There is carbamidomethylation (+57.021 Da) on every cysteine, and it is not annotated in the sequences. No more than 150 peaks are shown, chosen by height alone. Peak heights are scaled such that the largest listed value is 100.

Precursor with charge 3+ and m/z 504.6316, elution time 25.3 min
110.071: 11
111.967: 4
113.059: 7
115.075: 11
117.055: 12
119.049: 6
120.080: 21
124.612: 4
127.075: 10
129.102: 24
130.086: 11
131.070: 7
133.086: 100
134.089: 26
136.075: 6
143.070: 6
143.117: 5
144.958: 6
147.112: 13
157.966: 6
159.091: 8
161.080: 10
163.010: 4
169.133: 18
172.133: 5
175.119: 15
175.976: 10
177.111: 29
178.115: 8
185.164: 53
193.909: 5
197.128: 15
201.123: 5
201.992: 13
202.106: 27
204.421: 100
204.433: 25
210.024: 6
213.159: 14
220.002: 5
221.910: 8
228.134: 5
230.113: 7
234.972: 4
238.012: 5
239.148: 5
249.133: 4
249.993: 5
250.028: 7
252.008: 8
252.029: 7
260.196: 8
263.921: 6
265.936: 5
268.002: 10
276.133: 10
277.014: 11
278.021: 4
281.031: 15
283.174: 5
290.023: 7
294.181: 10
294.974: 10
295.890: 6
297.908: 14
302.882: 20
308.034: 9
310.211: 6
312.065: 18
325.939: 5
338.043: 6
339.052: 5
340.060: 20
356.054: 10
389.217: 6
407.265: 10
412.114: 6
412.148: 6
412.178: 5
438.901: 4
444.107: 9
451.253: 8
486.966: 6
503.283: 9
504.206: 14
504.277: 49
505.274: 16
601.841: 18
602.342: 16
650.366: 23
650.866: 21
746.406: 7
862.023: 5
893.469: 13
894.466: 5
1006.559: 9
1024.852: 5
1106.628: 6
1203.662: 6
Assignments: imm(F) = 120.080, y1-H2O = 129.102, y1-NH3 = 130.086, y1 = 147.112, a2 = 185.164, b2 = 213.159, y2 = 260.196, b3 = 310.211, b4 = 407.265, y10++ = 601.841, y10++ M+1 = 602.342, y11++ = 650.366, y11++ M+1 = 650.866, y6 = 746.406, y7 = 893.469, y7 M+1 = 894.466, y8 = 1006.559
Assignment: VLPPVIFKDENLK
P(correct): 0.99
Competing matches: n/a
Explained intensity: 22%
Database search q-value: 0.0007
Protein match: Small ribosomal subunit protein mS22 (Mrps22, Q9CXW2)
Position in protein: 203-215
Protein's organism: Mus musculus
Observed mass: 1510.873 Da
Residues whose order the peaks leave open: V1-L2, K8-N11

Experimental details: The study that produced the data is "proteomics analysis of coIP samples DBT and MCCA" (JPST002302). This sample is of Mus musculus origin. Proteins were proteolysed with trypsin. Run on Q Exactive, fragmented with HCD.